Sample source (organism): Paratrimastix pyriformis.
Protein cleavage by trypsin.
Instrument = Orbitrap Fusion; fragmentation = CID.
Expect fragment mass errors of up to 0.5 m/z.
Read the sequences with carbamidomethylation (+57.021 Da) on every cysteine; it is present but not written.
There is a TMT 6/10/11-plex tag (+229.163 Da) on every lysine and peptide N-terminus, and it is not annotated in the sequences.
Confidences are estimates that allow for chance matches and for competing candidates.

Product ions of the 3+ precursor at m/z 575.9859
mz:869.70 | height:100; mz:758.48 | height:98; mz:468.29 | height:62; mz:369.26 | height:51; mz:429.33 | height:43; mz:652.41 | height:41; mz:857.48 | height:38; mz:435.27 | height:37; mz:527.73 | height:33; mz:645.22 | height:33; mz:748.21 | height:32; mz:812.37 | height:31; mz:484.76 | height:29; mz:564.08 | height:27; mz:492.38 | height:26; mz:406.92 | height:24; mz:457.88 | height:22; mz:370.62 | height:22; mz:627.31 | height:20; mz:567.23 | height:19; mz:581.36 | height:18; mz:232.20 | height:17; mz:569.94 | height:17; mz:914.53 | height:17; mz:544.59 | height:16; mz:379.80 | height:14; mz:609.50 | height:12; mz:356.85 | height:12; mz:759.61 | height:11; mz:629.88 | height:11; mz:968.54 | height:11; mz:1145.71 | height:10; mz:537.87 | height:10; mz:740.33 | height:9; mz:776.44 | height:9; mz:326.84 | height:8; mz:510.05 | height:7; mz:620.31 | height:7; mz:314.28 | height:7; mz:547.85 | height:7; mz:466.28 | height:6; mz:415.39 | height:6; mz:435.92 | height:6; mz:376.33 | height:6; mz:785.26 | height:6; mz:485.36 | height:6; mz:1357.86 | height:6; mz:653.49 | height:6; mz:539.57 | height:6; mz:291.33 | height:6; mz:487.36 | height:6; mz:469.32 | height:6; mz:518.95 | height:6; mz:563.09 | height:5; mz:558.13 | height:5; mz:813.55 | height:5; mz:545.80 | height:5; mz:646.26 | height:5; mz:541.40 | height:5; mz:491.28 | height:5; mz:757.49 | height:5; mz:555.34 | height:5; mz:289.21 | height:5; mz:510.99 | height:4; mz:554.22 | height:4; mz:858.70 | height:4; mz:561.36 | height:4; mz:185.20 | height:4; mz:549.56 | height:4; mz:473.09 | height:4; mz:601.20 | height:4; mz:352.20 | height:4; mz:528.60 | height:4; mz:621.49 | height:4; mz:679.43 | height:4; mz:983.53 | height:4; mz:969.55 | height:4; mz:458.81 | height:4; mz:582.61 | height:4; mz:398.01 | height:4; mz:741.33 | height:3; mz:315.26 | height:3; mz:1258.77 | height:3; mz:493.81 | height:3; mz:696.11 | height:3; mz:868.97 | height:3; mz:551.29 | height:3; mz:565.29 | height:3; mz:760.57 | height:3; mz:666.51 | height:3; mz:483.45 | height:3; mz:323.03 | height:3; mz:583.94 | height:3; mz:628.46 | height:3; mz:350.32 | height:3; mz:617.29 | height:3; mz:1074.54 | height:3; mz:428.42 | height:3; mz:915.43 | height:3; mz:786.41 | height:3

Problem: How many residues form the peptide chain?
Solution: 14 residues in total.

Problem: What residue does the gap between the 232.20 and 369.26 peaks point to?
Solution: The gap equals 137.06 and corresponds to histidine (H), which has a residue mass of 137.06.

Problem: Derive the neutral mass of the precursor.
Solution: 1724.936 Da = 3 × (m/z − 1.00728).

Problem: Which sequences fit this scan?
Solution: WAGTLVGCALVHGR
Est. probability: 99%

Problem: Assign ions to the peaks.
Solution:
- 232.20: y2
- 369.26: y3
- 468.29: y4
- 581.36: y5
- 652.41: y6
- 326.84: y6++
- 812.37: y7
- 406.92: y7++
- 435.27: y8++
- 968.54: y9
- 484.76: y9++
- 541.40: y10++
- 620.31: y12++
- 487.36: b2
- 758.48: b5
- 379.80: b5++
- 857.48: b6
- 429.33: b6++
- 914.53: b7
- 457.88: b7++
- 1074.54: b8
- 537.87: b8++
- 1145.71: b9
- 1258.77: b10
- 629.88: b10++
- 1357.86: b11
- 679.43: b11++
- 748.21: b12++
- 776.44: b13++
- 352.20: y3-NH3
- 627.31: b4-H2O
- 569.94: p-H2O+++
- 628.46: b4-H2O isotope
- 653.49: y6 isotope
- 759.61: b5 isotope
- 813.55: y7 isotope
- 915.43: b7 isotope
- 969.55: y9 isotope

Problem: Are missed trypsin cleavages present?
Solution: No site was missed.

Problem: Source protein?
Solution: Uncharacterized protein (PAPYR_3431, A0ABQ8UPL8), residues 296 to 309.